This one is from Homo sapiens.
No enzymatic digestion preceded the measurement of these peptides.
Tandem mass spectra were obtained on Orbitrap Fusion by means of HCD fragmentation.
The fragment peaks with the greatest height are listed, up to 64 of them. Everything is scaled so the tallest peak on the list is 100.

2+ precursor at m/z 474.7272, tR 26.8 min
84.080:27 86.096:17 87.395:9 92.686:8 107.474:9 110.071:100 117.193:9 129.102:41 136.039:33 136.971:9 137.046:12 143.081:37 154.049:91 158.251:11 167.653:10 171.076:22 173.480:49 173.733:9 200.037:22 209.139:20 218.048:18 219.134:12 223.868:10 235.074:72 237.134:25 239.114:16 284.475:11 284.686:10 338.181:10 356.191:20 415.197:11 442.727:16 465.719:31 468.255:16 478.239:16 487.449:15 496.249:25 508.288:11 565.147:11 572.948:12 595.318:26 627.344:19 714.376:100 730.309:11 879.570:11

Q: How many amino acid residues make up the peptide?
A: 9 residues in total.

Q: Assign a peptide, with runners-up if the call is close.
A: SM(+15.99)SGLTHVT, near certain

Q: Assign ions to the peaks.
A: 86.096 immonium L/I; 110.071 immonium H; 171.076 b2-CH4SO; 219.134 y2; 235.074 b2; 338.181 y3-H2O; 356.191 y3; 415.197 b8^2+; 442.727 precursor-CH4SO^2+; 465.719 precursor-H2O^2+; 627.344 y6; 714.376 y7

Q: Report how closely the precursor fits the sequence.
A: Expected m/z 474.7264; deviation +1.7 ppm.

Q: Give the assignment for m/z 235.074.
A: mz=235.074; ion=b2; description=the first 2 residues (SM), charge 1+

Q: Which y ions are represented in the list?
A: y2, y3, y6 and y7.